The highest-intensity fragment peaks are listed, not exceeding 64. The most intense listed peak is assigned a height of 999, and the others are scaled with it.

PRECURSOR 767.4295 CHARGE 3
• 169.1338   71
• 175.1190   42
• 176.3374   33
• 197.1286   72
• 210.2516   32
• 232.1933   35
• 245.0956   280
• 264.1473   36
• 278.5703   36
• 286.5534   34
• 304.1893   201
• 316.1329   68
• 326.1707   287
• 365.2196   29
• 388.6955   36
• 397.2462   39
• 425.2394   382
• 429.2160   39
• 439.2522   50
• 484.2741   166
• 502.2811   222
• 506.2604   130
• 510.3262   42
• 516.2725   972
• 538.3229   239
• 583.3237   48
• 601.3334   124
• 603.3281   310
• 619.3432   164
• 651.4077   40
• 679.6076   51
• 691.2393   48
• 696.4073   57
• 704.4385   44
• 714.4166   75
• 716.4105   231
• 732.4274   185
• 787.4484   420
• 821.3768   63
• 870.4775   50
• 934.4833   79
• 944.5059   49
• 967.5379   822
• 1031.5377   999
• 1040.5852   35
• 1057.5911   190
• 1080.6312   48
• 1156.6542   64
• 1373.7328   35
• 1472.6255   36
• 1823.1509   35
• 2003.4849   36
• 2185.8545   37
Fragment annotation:
  175.12 y1 +R
  502.28 y4 +PVM
  603.33 y5 +T
  716.41 y6 +L
  787.45 y7 +A
  934.48 y8 +M[+15.9949]
  1031.54 y9 +P
  516.27 y9^2
  506.26 b5
  619.34 b6 +L
  732.43 b7 +L
  1057.59 b10 +PVE
  1156.65 b11 +V
  967.54 y9-CH4SO
  484.27 y9-CH4SO^2
  601.33 b6-H2O
  714.42 b7-H2O
  169.13 int PV-CO
  197.13 int PV
  245.10 int PM[+15.9949]
  316.13 int PM[+15.9949]A
  326.17 int PVE
  425.24 int PVEV
  429.22 int IPM[+15.9949]A
  439.25 int LPVE
  538.32 int PVEVI
Shortlist:
1. LGSTFLLPVEVIPM[+15.9949]ALTPVMR, 0.99
Elemental formula: C106H178N24O28S2 | Calculated monoisotopic mass: 2299.2684 Da | Precursor mass error: -0.7 ppm | Bond coverage: 12 of 20 | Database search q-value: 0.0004 | From protein: Ribose-5-phosphate isomerase A (rpiA, Q55766) | Precursor neutral mass: 2299.267 Da | Order not fixed by the main ion series: L1-F5, P8-E10, P18-M20

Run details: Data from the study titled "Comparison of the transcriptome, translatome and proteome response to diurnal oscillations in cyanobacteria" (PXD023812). The biological material was derived from Synechocystis sp. PCC 6803 substr. GT-I. Sample details: strain: PCC 6803 substrain GT-I; material: cells; medium: BG-11; setting: turbidostat photobioreactor, artificial day-night light regime, 7% CO2. The peptides come from proteins digested with trypsin. Instrument: Q Exactive HF; fragmentation: HCD.